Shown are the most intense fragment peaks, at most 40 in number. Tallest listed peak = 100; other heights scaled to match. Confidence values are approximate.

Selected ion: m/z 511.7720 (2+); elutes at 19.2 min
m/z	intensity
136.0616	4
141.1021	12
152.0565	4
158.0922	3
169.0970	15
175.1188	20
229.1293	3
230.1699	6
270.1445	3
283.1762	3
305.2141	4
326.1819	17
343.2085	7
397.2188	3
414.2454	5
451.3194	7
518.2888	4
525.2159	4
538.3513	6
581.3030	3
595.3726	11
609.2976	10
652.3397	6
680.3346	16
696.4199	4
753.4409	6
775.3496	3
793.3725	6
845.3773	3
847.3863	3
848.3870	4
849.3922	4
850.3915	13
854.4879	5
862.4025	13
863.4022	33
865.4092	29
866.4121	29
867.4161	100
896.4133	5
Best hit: (tmtpro)-GSC(cam)APAR - high, 98%
Modifications: a TMTpro tag on the N-terminus and carbamidomethylation on C3 | Calculated mass: 1021.5300 Da | Error: -0.5 ppm | Matched intensity: 22% | Protein: Heterogeneous nuclear ribonucleoprotein L (Hnrnpl, G5E924) | Residues: 319-325 | Taxon: Mus musculus
Peaks accounted for: 175.1188: y1 | 326.1819: y3-17 | 680.3346: b4 | 609.2976: b3 | 343.2085: y3 | 652.3397: a4 | 414.2454: y4 | 305.2141: whole tag | 581.3030: a3 | 158.0922: y1-17 | 397.2188: y4-17 | 229.1293: y2-17

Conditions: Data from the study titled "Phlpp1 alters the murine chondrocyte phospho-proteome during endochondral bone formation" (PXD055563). Organism(s): Mus musculus. The sample: material: chondrocytes; extract: total protein (unenriched); fraction: 06. Digestion: trypsin. The mass spectrometer was Orbitrap Fusion Lumos.